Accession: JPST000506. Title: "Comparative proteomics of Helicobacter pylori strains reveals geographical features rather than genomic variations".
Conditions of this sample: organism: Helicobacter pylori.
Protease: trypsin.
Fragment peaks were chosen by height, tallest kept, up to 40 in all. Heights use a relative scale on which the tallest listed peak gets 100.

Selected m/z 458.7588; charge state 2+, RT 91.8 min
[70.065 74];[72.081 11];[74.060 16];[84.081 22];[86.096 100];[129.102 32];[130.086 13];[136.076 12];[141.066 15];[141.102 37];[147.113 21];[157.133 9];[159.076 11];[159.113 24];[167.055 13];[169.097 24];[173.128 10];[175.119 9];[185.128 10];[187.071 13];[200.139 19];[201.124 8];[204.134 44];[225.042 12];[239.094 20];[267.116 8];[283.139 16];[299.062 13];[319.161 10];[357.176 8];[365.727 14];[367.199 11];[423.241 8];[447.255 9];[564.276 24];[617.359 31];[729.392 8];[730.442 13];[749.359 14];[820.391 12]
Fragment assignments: y1 (147.113); y2 (204.134); y3 (319.161); y4 (447.255); y6 (617.359); y7 (730.442); y7++ (365.727); y8++ (423.241); b2 (187.071); b4 (357.176); y1-H2O (129.102); y1-NH3 (130.086); a2 (159.076); immonium K-NH3 (84.081); immonium L/I (86.096)
Proposed peptide: ADIGIKDGK
How sure: 99%
PTMs: none | Molecular formula: C39H69N11O14 | Precursor mass error: +0.5 ppm | Matched intensity: 45% | Backbone bonds with an ion: 8 of 8 | Protein match: Urease subunit beta (ureB, P69996) | Residues: 84-92 | Organism: Helicobacter pylori | Measured neutral mass: 915.503 Da